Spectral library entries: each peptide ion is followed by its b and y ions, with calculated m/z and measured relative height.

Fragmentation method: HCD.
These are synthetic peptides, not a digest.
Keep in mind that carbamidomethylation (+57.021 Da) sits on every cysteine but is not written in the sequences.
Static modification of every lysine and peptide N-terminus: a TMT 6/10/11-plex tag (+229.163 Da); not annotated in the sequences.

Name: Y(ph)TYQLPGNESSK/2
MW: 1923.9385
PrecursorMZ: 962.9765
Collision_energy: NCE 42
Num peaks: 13
376.2757 57 y1
463.3078 29 y2
473.1999 65 b1
550.3398 37 y3
574.2476 48 b2
679.3824 14 y4
737.3109 42 b3
793.4253 9 y5
850.4468 16 y6
865.3694 97 b4
947.4995 100 y7
978.4535 20 b5
1060.5836 11 y8

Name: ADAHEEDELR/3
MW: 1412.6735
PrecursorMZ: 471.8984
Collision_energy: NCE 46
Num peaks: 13
175.1190 23 y1
288.2030 19 y2
301.2073 10 b1
312.6688 4 b4++
377.1901 2 b5++
416.2343 100 b2
417.2456 25 y3
487.2714 36 b3
499.2249 1 b7++
532.2725 5 y4
624.3303 2 b4
661.3151 5 y5
790.3577 7 y6

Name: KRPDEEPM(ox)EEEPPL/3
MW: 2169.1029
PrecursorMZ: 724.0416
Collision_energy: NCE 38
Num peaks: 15
229.1547 89 y2
326.2074 100 y3
372.2682 2 b2++
478.3081 25 b4++
542.8294 6 b5++
587.4281 1 b1
607.3507 18 b6++
655.8771 5 b7++
729.3948 6 b8++
743.5292 1 b2
793.9161 7 b9++
858.4374 8 b10++
922.9587 9 b11++
955.6089 2 b4
1213.6941 1 b6

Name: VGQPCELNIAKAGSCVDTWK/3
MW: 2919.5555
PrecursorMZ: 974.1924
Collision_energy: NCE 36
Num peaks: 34
329.2386 44 b1
376.2757 75 y1
386.2601 25 b2
514.3187 100 b3
562.3550 19 y2
663.4027 75 y3
771.4021 12 b5
778.4297 25 y4
805.4423 19 y10++
834.9790 44 b11++
840.9608 19 y11++
870.4976 19 b12++
877.4981 12 y5
897.5029 12 y12++
899.0083 6 b13++
900.4446 25 b6
942.5243 44 b14++
954.5243 6 y13++
1011.0663 6 y14++
1013.5287 12 b7
1022.5396 6 b15++
1037.5287 12 y6
1072.0739 6 b16++
1124.5608 12 y7
1127.5717 31 b8
1129.5873 38 b17++
1155.6029 12 y16++
1181.5823 31 y8
1204.1294 56 y17++
1240.6558 19 b9
1252.6194 38 y9
1296.6693 12 y19++
1311.6929 12 b10
1609.8772 6 y10